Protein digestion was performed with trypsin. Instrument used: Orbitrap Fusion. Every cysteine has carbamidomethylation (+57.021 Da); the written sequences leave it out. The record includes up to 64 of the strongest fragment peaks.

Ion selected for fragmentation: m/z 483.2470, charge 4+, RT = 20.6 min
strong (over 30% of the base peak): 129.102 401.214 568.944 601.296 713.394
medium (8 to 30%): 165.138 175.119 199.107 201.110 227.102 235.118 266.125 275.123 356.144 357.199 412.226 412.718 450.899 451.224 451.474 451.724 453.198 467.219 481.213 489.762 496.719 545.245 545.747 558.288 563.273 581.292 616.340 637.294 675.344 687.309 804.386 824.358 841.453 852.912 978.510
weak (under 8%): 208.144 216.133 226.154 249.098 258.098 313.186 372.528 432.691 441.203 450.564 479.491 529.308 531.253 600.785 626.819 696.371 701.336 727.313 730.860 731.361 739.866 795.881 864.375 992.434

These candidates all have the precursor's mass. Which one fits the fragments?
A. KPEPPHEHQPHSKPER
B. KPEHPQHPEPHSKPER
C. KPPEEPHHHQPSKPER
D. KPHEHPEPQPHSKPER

Candidate C: KPPEEPHHHQPSKPER.

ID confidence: 99%
Fragment ions: [(175.119, "y1"), (401.214, "y3"), (201.110, "y3 2+"), (529.308, "y4"), (616.340, "y5"), (713.394, "y6"), (357.199, "y6 2+"), (841.453, "y7"), (978.510, "y8"), (489.762, "y8 2+"), (558.288, "y9 2+"), (372.528, "y9 3+"), (626.819, "y10 2+"), (675.344, "y11 2+"), (450.564, "y11 3+"), (739.866, "y12 2+"), (804.386, "y13 2+"), (852.912, "y14 2+"), (568.944, "y14 3+"), (601.296, "y15 3+"), (451.224, "y15 4+"), (226.154, "b2"), (581.292, "b5"), (701.336, "b12 2+"), (696.371, "y6-NH3"), (412.226, "y7-H2O 2+"), (412.718, "y7-NH3 2+"), (730.860, "y12-H2O 2+"), (208.144, "b2-H2O"), (600.785, "b10-NH3 2+"), (199.107, "internal PE-CO"), (216.133, "internal SK"), (227.102, "internal PE"), (235.118, "internal PH"), (266.125, "internal HQ"), (275.123, "internal HH"), (313.186, "internal PSK"), (356.144, "internal PEE"), (453.198, "internal PPEE"), (637.294, "internal PHHHQ"), (687.309, "internal PPEEPH"), (727.313, "internal PEEPHH"), (451.474, "y15 4+ M+1"), (451.724, "y15 4+ M+2"), (731.361, "y12-H2O 2+ M+1")]